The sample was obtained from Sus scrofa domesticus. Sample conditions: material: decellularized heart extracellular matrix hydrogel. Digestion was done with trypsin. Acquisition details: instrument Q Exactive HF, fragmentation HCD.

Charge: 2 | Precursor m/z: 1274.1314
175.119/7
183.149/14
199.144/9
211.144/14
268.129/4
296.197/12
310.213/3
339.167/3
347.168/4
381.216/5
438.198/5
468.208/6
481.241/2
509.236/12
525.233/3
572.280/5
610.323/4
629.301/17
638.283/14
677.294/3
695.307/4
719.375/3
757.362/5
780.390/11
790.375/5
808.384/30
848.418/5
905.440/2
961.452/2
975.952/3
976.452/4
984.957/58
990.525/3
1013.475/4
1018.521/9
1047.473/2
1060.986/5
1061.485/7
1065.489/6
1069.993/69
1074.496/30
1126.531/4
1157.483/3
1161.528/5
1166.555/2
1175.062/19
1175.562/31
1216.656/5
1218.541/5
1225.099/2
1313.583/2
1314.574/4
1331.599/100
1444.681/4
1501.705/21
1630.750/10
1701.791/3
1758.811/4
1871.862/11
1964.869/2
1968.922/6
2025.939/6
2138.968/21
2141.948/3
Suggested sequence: VVPLP[Oxidation]GPP[Oxidation]GAEGLP[Oxidation]GSP[Oxidation]GFQGPQGDR (prob. 0.90)
Calculated mass: 2546.2401 Da
Cleavages seen: 21 of 25
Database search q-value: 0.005
Measured neutral mass: 2546.248 Da
Residues whose order the peaks leave open: G18-F19, P22-Q23, G24-D25
Peak annotations:
mz,ion
1331.599,y13+
1069.993,y22++
984.957,y20++
1175.562,y24++ 13C
1074.496,y10+
1501.705,y15+
2138.968,y22+
1175.062,y24++
629.301,y6+
211.144,int. PL
183.149,int. PL-CO
296.197,b3+
509.236,int. P[Oxidation]GPP[Oxidation]GA
1871.862,y19+
1630.750,y16+
199.144,b2+
1061.485,y22-NH3++
175.119,y1+
2025.939,y21+
1968.922,y20+
468.208,int. PP[Oxidation]GAE
1216.656,b13+
572.280,y5+
757.362,y7+
1161.528,y11+
381.216,int. PLP[Oxidation]G
438.198,int. P[Oxidation]GPP[Oxidation]G
1060.986,y22-H2O++
1218.541,y12+
1444.681,y14+
347.168,y3+
1758.811,y18+
976.452,y20-NH3++
1314.574,y13-NH3+
1126.531,y23++
268.129,int. P[Oxidation]GP
1013.475,y21++
339.167,int. PP[Oxidation]GA
1701.791,y17+
310.213,int. VPL
525.233,int. PP[Oxidation]GAEG
975.952,y20-H2O++
1313.583,y13-H2O+
961.452,y9+
1166.555,y24-NH3++